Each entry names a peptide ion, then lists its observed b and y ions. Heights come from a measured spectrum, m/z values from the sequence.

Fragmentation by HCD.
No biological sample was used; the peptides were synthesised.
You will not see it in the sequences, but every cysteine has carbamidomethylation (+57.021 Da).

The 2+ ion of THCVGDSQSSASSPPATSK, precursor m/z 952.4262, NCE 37
147.113	5.3 <y1>
234.145	9.3 <y2>
239.114	71.9 <b2>
335.193	11.9 <y3>
399.145	44.1 <b3>
498.213	8.9 <b4>
503.282	16.8 <y5>
600.335	100.0 <y6>
687.367	14.7 <y7>
757.293	5.5 <b7>
774.399	5.5 <y8>
1130.453	5.7 <b11>

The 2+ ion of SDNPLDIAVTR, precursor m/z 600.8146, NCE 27
175.119	3.6 <y1>
203.066	21.6 <b2>
276.167	13.4 <y2>
317.109	23.6 <b3>
375.235	14.2 <y3>
394.237	0.9 <y7 2+>
414.162	9.9 <b4>
442.764	91.4 <y8 2+>
446.272	46.3 <y4>
499.785	47.5 <y9 2+>
527.246	4.1 <b5>
557.299	0.3 <y10 2+>
559.356	32.0 <y5>
642.273	6.3 <b6>
674.383	54.9 <y6>
755.357	3.8 <b7>
787.467	23.0 <y7>
826.394	2.4 <b8>
884.520	100.0 <y8>
925.463	1.3 <b9>
998.563	8.2 <y9>
1113.590	0.3 <y10>

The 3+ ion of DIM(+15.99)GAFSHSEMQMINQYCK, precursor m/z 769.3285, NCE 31
147.113	31.0 <y1>
229.118	62.9 <b2>
307.143	69.1 <y2>
376.154	24.2 <b3>
470.207	44.9 <y3>
598.265	23.8 <y4>
675.776	8.2 <b12 2+>
712.308	100.0 <y5>
784.836	21.2 <y12 2+>
825.392	54.9 <y6>
828.352	7.7 <y13 2+>
901.887	6.0 <y14 2+>
956.433	53.0 <y7>
965.916	62.8 <y16 2+>
1039.434	50.2 <y17 2+>
1091.446	9.6 <b10>
1215.532	9.5 <y9>
1350.545	7.6 <b12>

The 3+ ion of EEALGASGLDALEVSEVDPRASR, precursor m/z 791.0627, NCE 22
175.119	1.0 <y1>
259.092	13.6 <b2>
293.675	9.8 <y5 2+>
330.130	28.9 <b3>
443.214	13.0 <b4>
500.235	4.4 <b5>
508.760	2.0 <y9 2+>
558.294	1.4 <y10 2+>
571.272	8.4 <b6>
586.342	14.9 <y5>
622.815	2.1 <y11 2+>
658.304	5.6 <b7>
679.357	2.1 <y12 2+>
714.876	5.8 <y13 2+>
772.389	16.5 <y14 2+>
828.410	1.7 <b9>
828.931	5.6 <y15 2+>
857.442	35.9 <y16 2+>
900.958	61.3 <y17 2+>
936.477	22.3 <y18 2+>
964.987	100.0 <y19 2+>
1021.529	17.6 <y20 2+>
1057.048	13.4 <y21 2+>

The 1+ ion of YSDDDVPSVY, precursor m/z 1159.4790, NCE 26
182.081	0.6 <y1>
251.103	1.1 <b2>
281.150	7.4 <y2>
366.130	1.0 <b3>
368.182	1.7 <y3>
465.234	100.0 <y4>
481.157	3.4 <b4>
564.303	3.6 <y5>
596.183	10.5 <b5>
695.252	20.5 <b6>
792.305	1.5 <b7>
879.337	6.5 <b8>
978.405	9.4 <b9>

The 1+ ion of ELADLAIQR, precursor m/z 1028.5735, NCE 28
175.119	19.2 <y1>
303.178	4.0 <y2>
542.282	5.7 <b5>
600.383	100.0 <y5>
613.319	18.0 <b6>
715.410	5.4 <y6>
726.403	8.2 <b7>
899.531	12.4 <y8>

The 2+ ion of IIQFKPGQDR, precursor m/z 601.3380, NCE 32
175.119	12.6 <y1>
227.175	15.7 <b2>
286.643	0.8 <y5 2+>
290.146	1.2 <y2>
350.690	3.2 <y6 2+>
355.234	27.1 <b3>
418.204	1.0 <y3>
424.225	1.9 <y7 2+>
475.226	3.7 <y4>
488.254	13.9 <y8 2+>
502.302	2.9 <b4>
544.796	19.1 <y9 2+>
572.279	100.0 <y5>
630.397	0.6 <b5>
700.374	23.3 <y6>
727.450	0.6 <b6>
847.442	38.1 <y7>
975.501	29.5 <y8>
1027.557	1.2 <b9>
1088.585	1.4 <y9>